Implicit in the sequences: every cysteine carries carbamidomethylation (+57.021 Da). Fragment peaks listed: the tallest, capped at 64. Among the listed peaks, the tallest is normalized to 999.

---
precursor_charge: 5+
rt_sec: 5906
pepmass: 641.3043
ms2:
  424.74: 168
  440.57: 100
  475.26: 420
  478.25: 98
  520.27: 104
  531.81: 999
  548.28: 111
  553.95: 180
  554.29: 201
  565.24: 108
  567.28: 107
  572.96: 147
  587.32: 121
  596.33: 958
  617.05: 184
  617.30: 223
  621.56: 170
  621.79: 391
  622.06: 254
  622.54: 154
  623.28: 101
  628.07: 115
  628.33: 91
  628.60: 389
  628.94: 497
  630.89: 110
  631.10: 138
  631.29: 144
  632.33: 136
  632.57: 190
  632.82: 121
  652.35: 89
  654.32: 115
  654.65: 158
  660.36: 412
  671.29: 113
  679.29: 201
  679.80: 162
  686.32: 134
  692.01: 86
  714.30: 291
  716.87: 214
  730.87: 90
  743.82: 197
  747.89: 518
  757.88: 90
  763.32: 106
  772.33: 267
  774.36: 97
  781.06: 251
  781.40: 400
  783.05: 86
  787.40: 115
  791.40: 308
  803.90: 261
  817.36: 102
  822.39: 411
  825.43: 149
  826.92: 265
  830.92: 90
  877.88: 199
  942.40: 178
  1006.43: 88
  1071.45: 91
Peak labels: y7++ at 424.74 | y8++ at 475.26 | y9++ at 531.81 | y10++ at 596.33 | y11++ at 660.36 | y11+++ at 440.57 | y14+++ at 553.95 | y15+++ at 572.96 | y17+++ at 654.32 | y18+++ at 692.01 | b9++ at 565.24 | b10++ at 621.79 | b12++ at 743.82 | b13++ at 772.33 | b15++ at 877.88 | b16++ at 942.40 | b17++ at 1006.43 | y10-H2O++ at 587.32 | b13-H2O++ at 763.32 | y14+++ iso1 at 554.29 | y17+++ iso1 at 654.65
Match: YSEERESTFLDEGPNEQEITPLQHTPR [high, 90%]
Mods: none | Calculated monoisotopic mass: 3201.4851 Da | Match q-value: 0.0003 | Protein: Microtubule-associated protein 1A (Map1a, Q9QYR6) | Protein's organism: Mus musculus | Observed mass: 3201.485 Da | Residues the ladder does not order: Y1-F9, D11-E12, P14-N15, P21-R27

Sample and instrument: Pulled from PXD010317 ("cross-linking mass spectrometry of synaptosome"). Sample organism: Mus musculus. Conditions of this sample: run type: fraction series; strain: C57BL/6; material: hippocampus; extract: synaptosome fraction; treatment: DSSO cross-linking; fraction: SCX fraction 17. Digest: trypsin. The spectra come from LTQ Orbitrap Elite, and fragmentation was by CID.